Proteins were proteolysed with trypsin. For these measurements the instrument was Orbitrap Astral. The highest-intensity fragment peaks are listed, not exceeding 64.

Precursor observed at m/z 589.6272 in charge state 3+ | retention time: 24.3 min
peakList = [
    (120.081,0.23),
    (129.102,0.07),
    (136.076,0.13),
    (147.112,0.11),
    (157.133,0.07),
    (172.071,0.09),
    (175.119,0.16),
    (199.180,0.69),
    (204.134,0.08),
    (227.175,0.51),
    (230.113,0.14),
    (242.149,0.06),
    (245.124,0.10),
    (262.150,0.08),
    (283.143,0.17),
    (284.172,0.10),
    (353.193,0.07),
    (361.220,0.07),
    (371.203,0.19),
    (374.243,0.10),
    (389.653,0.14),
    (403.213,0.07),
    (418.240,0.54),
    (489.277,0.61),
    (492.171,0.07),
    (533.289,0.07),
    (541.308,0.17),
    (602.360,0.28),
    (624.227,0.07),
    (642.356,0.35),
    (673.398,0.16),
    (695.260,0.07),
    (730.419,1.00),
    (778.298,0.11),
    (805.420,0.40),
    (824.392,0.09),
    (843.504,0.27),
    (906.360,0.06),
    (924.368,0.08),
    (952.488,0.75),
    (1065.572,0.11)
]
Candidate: NGSDYSATQIGALAGVSR (99%)
Molecular formula: C73H119N23O28; Monoisotopic mass: 1765.8595 Da; Error: +0.2 ppm; Matched intensity: 47%; Backbone bonds with an ion: 12 of 17; Stretches of unproven order: N1-G2, S3-S6, T8-Q9
Assigned peaks: 136.076: imm. Y, 172.071: b2, 175.119: y1, 230.113: int(TQ), 242.149: int(QI), 245.124: y2-NH3, 262.150: y2, 361.220: y3, 418.240: y4, 489.277: y5, 602.360: y6, 624.227: b6, 673.398: y7, 695.260: b7, 730.419: y8, 778.298: b8-H2O, 843.504: y9, 906.360: b9-H2O, 924.368: b9
Likely co-fragmented peptide: ILFYTGLSHK [z=2] - 147.112: y1, 227.175: b2, 284.172: y2, 371.203: y3, 374.243: b3, 541.308: y5, 642.356: y6, 805.420: y7, 952.488: y8, 1065.572: y9